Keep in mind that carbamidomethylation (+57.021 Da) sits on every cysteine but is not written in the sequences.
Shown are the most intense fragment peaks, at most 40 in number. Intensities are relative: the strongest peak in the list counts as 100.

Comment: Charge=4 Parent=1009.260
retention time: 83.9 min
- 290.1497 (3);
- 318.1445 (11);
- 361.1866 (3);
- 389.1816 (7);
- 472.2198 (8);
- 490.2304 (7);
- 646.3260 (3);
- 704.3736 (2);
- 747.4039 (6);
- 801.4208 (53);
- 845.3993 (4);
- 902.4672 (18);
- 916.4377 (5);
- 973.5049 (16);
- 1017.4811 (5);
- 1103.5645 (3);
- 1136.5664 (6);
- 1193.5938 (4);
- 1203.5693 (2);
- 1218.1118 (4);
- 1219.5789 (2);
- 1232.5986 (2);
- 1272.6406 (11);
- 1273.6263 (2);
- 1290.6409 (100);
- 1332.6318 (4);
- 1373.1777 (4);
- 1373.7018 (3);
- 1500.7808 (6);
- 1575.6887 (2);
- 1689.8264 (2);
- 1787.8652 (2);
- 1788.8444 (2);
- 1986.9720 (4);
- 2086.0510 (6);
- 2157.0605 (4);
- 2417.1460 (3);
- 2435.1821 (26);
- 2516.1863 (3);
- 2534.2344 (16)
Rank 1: TDDNGKTIATWEGGEIVKAVAYDVPIPGYATPSTNNLR, probability 99%
PTMs: none | Formula: C178H277N47O60 | Share of listed intensity explained: 86% | Backbone bonds with an ion: 18 of 37 | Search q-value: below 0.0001 | Protein match: Alpha-1,4 glucan phosphorylase (SMACR_09126, A0A8S8ZGG3) | Position in protein: 262-299 | Protein's organism: Sordaria macrospora | Observed mass: 4033.011 Da | Order taken from the database: T1-I8, E12-E15, I16-V17, K18-A19, Y22-D23, P25-I26, S33-R38
Identified fragments: int(PGY) (318.14), int(PGYA) (389.18), int(PGYAT) (490.23), y6 (704.37), y7 (801.42), b8 (845.40), y8 (902.47), b9 (916.44), y9 (973.50), b10 (1017.48), y10 (1136.57), y11 (1193.59), b11 (1203.57), y12-H2O (1272.64), y12-NH3 (1273.63), y12 (1290.64), y14 (1500.78), b15 (1575.69), b17 (1787.87), b19 (1986.97), b20 (2086.05), b21 (2157.06), b23-H2O (2417.15), b23 (2435.18), b24 (2534.23)

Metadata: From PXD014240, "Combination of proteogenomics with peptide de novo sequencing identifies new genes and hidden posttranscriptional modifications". The sample is from Sordaria macrospora. Sample details: strain: R19027 (wild type); genotype: wild type; genome: PRJNA391581; material: mycelium; time: 7 days; medium: BMM liquid medium; method: trypsin digestion, pH 8. Peptides were produced with trypsin as the protease.